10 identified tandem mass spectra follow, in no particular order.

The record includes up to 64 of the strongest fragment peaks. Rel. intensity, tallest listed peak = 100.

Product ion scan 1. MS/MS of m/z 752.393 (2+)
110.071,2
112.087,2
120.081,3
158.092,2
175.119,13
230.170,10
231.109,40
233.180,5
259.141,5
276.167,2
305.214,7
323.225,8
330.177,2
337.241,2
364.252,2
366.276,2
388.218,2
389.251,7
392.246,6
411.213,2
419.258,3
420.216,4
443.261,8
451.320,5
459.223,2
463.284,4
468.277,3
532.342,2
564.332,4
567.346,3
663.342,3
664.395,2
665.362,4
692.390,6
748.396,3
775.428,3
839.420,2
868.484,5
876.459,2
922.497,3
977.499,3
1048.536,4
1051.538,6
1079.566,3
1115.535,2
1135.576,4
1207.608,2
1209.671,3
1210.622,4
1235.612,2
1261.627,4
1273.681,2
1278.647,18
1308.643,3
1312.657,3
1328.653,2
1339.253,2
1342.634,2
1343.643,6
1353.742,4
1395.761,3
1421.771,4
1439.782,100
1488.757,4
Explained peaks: 175.119 y1 +R, 276.167 y2 +T, 389.251 y3 +L, 665.362 y5 +FE, 392.246 b1 +(tmtpro)-S, 463.284 b2 +A, 564.332 b3 +T, 692.390 b4 +Q, 839.420 b5 +M(ox), 1115.535 b7 +FE, 158.092 y1-NH3, 259.141 y2-NH3, 748.396 y6-CH4SO, 876.459 y7-CH4SO, 977.499 y8-CH4SO, 1048.536 y9-CH4SO, 775.428 b5-CH4SO, 922.497 b6-CH4SO, 1051.538 b7-CH4SO, 364.252 a1, 664.395 a4, 112.087 imm(R-NH3), 120.081 imm(F), 305.214 intact tag
Peptide matches:
#1 (tmtpro)-SATQM(ox)FELTR (0.99)
Monoisotopic mass: 1502.7724 Da
Share of listed intensity explained: 25%
Cleavages seen: 8 of 9
Source protein: Disheveled-associated activator of morphogenesis 1 (Daam1, Q8BPM0)
Order taken from the database: F6-E7

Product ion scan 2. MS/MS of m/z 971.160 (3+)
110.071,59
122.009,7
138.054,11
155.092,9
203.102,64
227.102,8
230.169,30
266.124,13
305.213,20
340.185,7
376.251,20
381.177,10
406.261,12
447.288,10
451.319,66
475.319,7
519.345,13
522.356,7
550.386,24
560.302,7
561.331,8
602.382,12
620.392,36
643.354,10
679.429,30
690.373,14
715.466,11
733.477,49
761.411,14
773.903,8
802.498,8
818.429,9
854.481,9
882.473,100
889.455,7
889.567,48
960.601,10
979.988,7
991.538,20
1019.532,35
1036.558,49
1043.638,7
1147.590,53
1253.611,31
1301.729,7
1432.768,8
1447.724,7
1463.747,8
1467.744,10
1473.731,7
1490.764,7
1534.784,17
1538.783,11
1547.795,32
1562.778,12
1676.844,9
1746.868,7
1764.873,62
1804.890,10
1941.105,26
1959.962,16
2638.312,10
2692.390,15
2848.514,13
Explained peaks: 203.102 y2 +PS, 1253.611 y12, 1467.744 y14 +TL, 1538.783 y15 +A, 1764.873 y17 +PE, 406.261 b1 +[+304.2071]-T, 519.345 b2 +L, 620.392 b3 +T, 733.477 b4 +L, 882.473 b5 +C[+45.9877], 1019.532 b6 +H, 1147.590 b7 +Q, 2638.312 b21, 1746.868 y17-H2O, 602.382 b3-H2O, 715.466 b4-H2O, 854.481 a5, 991.538 a6, 227.102 int. PE, 266.124 int. HQ, 110.071 imm(H), 305.213 intact tag
Peptide matches:
#1 [+304.2071]-TLTLC[+45.9877]HQPEATLPARPQEEATAPS (0.90)
Source protein: E3 ubiquitin-protein ligase TRIM65 (Trim65, Q8BFW4)

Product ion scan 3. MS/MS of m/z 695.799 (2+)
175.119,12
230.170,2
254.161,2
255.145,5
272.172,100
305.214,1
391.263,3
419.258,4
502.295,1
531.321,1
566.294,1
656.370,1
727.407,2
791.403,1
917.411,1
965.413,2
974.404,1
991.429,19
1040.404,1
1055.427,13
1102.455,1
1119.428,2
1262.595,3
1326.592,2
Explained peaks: 175.119 y1 +R, 272.172 y2 +P, 419.258 b1 +[+304.2071]-N, 566.294 b2 +M[+15.9949], 1119.428 b7, 254.161 y2-H2O, 255.145 y2-NH3, 502.295 b2-CH4SO, 791.403 b5-CH4SO, 1055.427 b7-CH4SO, 391.263 a1, 305.214 intact tag
Peptide matches:
#1 [+304.2071]-NM[+15.9949]M[+15.9949]AAC[+45.9877]DPR (0.90)

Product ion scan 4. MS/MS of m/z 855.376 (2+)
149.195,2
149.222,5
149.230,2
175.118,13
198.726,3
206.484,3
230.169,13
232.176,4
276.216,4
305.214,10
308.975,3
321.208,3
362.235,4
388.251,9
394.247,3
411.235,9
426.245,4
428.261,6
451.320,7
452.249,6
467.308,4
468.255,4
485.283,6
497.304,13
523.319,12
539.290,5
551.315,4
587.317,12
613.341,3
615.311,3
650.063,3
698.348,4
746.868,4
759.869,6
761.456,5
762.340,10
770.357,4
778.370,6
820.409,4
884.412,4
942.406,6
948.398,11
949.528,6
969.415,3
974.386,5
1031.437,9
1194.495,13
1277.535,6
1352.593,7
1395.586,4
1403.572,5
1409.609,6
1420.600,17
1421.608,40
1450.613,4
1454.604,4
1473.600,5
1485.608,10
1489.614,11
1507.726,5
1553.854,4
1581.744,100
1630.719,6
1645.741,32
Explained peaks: 175.118 y1 +R, 428.261 y4 +PGV, 485.283 y5 +G, 613.341 y6 +Q, 452.249 b1 +[+304.2071]-M[+15.9949], 615.311 b2 +Y, 762.340 b3 +M[+15.9949], 411.235 y4-NH3, 468.255 y5-NH3, 1031.437 y10-CH4SO, 1194.495 y11-CH4SO, 551.315 b2-CH4SO, 698.348 b3-CH4SO, 884.412 b5-CH4SO, 587.317 a2, 305.214 intact tag
Peptide matches:
#1 [+304.2071]-M[+15.9949]YM[+15.9949]GEC[+45.9877]QGPGVR (0.90)
Source protein: Rab3 GTPase-activating protein catalytic subunit (Rab3gap1, Q80UJ7)

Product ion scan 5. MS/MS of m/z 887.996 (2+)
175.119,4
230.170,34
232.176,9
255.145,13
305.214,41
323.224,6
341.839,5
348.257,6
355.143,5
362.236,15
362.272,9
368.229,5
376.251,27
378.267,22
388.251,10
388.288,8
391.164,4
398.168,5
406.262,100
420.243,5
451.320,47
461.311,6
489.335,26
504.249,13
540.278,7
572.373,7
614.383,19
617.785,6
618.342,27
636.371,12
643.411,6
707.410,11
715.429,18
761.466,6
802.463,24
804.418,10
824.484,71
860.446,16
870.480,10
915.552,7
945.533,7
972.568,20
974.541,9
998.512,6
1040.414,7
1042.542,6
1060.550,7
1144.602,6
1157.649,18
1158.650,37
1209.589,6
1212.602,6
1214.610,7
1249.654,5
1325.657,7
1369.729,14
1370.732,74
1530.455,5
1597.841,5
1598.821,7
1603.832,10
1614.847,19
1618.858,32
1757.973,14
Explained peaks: 451.320 y1 +K(tmtpro), 614.383 y2 +Y, 715.429 y3 +T, 802.463 y4 +S, 915.552 y5 +L, 972.568 y6 +G, 1157.649 y8 +GQ, 1369.729 y10 +PD, 406.262 b1 +(tmtpro)-T, 618.342 b3 +PD, 860.446 b6 +GQG, 1060.550 b8 +LS, 1042.542 b8-H2O, 378.267 a1, 398.168 int. PDGQ, 305.214 intact tag
Peptide matches:
#1 (tmtpro)-TPDGQGLSTYK(tmtpro) (0.99)
Monoisotopic mass: 1773.9758 Da
Share of listed intensity explained: 38%
Cleavages seen: 8 of 10
Source protein: Proteasome adapter and scaffold protein ECM29 (Ecpas, Q6PDI5)
Order taken from the database: P2-D3, G4-Q5

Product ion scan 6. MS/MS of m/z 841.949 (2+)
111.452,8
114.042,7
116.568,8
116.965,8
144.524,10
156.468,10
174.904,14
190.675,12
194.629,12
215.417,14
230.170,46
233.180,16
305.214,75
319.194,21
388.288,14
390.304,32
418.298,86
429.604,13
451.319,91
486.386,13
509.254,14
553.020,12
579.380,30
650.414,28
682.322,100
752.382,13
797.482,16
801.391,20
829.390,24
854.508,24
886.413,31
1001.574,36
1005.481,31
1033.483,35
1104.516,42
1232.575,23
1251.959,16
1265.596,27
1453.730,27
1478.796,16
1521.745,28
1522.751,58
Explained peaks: 451.319 y1 +K[+304.2071], 579.380 y2 +Q, 650.414 y3 +A, 797.482 y4 +F, 854.508 y5 +G, 1001.574 y6 +F, 1265.596 y8 +C[+45.9877]D, 418.298 b1 +[+304.2071]-I, 682.322 b3 +C[+45.9877]D, 829.390 b4 +F, 886.413 b5 +G, 1033.483 b6 +F, 1104.516 b7 +A, 1232.575 b8 +Q, 390.304 a1, 801.391 a4, 1005.481 a6, 305.214 intact tag
Peptide matches:
#1 [+304.2071]-IC[+45.9877]DFGFAQK[+304.2071] (0.90)
Source protein: Obscurin (Obscn, A2AAJ9)

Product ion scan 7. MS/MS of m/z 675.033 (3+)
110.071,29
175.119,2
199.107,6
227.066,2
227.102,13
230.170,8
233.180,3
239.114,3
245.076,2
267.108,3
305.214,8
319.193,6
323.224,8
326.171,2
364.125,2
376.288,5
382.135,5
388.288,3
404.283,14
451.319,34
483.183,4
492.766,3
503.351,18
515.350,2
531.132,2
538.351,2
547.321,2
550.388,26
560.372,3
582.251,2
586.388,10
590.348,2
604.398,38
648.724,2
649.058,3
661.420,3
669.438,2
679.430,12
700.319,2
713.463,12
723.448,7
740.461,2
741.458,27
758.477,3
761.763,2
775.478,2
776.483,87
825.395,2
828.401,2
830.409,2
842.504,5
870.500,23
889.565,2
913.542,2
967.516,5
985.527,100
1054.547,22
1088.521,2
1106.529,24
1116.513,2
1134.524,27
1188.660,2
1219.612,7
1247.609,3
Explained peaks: 451.319 y1 +K[+304.2071], 550.388 y2 +V, 679.430 y3 +E, 776.483 y4 +P, 889.565 y5 +I, 404.283 b1 +[+304.2071]-V, 503.351 b2 +V, 604.398 b3 +T, 741.458 b4 +H, 870.500 b5 +E, 985.527 b6 +D, 1134.524 b7 +C[+45.9877], 1247.609 b8 +I, 661.420 y3-H2O, 758.477 y4-H2O, 586.388 b3-H2O, 723.448 b4-H2O, 967.516 b6-H2O, 1116.513 b7-H2O, 376.288 a1, 713.463 a4, 842.504 a5, 1106.529 a7, 1219.612 a8, 199.107 int. PE-CO, 227.066 int. ED-H2O, 227.102 int. PE, 239.114 int. TH, 245.076 int. ED, 267.108 int. HE, 326.171 int. PEV, 364.125 int. HED-H2O, 382.135 int. HED, 483.183 int. THED, 531.132 int. HEDC[+45.9877], 110.071 imm(H), 305.214 intact tag
Peptide matches:
#1 [+304.2071]-VVTHEDC[+45.9877]IPEVK[+304.2071] (0.90)
Source protein: Inositol 1,4,5-trisphosphate-gated calcium channel ITPR1 (Itpr1, P11881)

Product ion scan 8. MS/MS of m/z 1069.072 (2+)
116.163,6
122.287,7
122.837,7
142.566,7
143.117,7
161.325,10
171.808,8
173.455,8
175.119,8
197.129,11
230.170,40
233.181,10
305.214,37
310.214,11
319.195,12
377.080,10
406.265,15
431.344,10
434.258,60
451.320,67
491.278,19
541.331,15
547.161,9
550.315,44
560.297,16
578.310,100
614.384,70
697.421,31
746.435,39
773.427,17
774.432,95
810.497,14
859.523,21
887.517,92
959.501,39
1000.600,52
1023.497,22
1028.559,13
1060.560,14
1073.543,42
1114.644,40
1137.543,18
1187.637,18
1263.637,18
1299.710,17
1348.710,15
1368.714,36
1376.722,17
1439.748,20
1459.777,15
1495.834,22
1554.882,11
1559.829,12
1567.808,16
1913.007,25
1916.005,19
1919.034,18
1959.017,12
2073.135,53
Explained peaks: 451.320 y1 +K[+304.2071], 614.384 y2 +Y, 1023.497 y5 +C[+45.9877]LM[+15.9949], 1137.543 y6 +N, 1559.829 y10, 434.258 b1 +[+304.2071]-E, 491.278 b2 +G, 578.310 b3 +S, 774.432 b5 +PV, 887.517 b6 +L, 1000.600 b7 +L, 1114.644 b8 +N, 1263.637 b9 +C[+45.9877], 1376.722 b10 +L, 697.421 y3-CH4SO, 959.501 y5-CH4SO, 1073.543 y6-CH4SO, 1299.710 y8-CH4SO, 1495.834 y10-CH4SO, 560.297 b3-H2O, 406.265 a1, 550.315 a3, 746.435 a5, 859.523 a6, 1060.560 precursor-NH3^2, 197.129 int. PV, 310.214 int. PVL, 305.214 intact tag
Peptide matches:
#1 [+304.2071]-EGSPVLLNC[+45.9877]LM[+15.9949]YK[+304.2071] (0.90)
Source protein: Dolichyl-diphosphooligosaccharide--protein glycosyltransferase subunit STT3A (Stt3a, P46978)

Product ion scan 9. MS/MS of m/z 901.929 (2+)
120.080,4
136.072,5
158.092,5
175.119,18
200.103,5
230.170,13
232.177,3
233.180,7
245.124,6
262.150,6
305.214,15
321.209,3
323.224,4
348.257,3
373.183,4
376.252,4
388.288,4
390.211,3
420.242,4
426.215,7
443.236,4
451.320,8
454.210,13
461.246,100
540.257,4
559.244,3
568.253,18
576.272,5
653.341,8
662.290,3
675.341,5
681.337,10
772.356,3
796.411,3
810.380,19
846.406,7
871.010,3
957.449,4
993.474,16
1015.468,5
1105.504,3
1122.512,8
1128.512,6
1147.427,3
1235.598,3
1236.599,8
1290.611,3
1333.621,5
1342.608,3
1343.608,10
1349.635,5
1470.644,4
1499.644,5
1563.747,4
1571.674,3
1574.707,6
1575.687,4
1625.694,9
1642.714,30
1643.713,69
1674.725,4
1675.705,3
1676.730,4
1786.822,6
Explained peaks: 175.119 y1 +R, 262.150 y2 +S, 390.211 y3 +Q, 461.246 y4 +A, 576.272 y5 +D, 675.341 y6 +V, 846.406 y8 +GN, 993.474 y9 +F, 1122.512 y10 +E, 1235.598 y11 +I, 1349.635 y12 +N, 454.210 b1 +[+304.2071]-C[+45.9877], 568.253 b2 +N, 681.337 b3 +I, 810.380 b4 +E, 957.449 b5 +F, 1128.512 b7 +GN, 1342.608 b9 +VD, 158.092 y1-NH3, 245.124 y2-NH3, 373.183 y3-NH3, 443.236 y4-H2O, 559.244 y5-NH3, 772.356 y7-NH3, 426.215 a1, 540.257 a2, 653.341 a3, 200.103 int. AQ, 120.080 imm(F), 305.214 intact tag
Peptide matches:
#1 [+304.2071]-C[+45.9877]NIEFGNVDAQSR (0.90)
Source protein: ATP-sensitive inward rectifier potassium channel 1 (Kcnj1, O88335)

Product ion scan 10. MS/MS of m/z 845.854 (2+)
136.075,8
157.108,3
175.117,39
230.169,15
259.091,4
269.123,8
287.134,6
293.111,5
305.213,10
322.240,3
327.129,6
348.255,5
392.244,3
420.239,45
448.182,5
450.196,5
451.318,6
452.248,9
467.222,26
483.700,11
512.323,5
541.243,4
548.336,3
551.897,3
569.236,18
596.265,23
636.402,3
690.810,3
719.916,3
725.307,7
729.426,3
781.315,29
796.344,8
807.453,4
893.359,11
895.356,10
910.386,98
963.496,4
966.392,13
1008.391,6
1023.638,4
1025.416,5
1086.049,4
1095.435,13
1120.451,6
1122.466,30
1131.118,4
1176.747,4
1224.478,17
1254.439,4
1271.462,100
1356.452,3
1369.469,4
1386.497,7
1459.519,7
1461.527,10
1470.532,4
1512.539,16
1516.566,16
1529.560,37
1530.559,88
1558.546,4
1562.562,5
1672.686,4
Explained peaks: 175.117 y1 +R, 467.222 y3 +YE, 596.265 y4 +E, 725.307 y5 +E, 796.344 y6 +A, 910.386 y7 +N, 1025.416 y8 +D, 1122.466 y9 +P, 1271.462 y10 +C[+45.9877], 420.239 b1 +[+304.2071]-D, 569.236 b2 +C[+45.9877], 781.315 b4 +PD, 895.356 b5 +N, 966.392 b6 +A, 1095.435 b7 +E, 1224.478 b8 +E, 157.108 y1-H2O, 287.134 y2-NH3, 450.196 y3-NH3, 893.359 y7-NH3, 1008.391 y8-NH3, 1254.439 y10-NH3, 392.244 a1, 541.243 a2, 259.091 int. EE, 293.111 int. EY, 327.129 int. PDN, 136.075 imm(Y), 305.213 intact tag
Peptide matches:
#1 [+304.2071]-DC[+45.9877]PDNAEEYER (0.90)
Source protein: Cytoplasmic FMR1-interacting protein 1 (Cyfip1, Q7TMB8)

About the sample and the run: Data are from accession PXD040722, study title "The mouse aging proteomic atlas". The biological source of the sample is Mus musculus. The protease here was trypsin. The mass spectrometer used for acquisition was Orbitrap Fusion Lumos.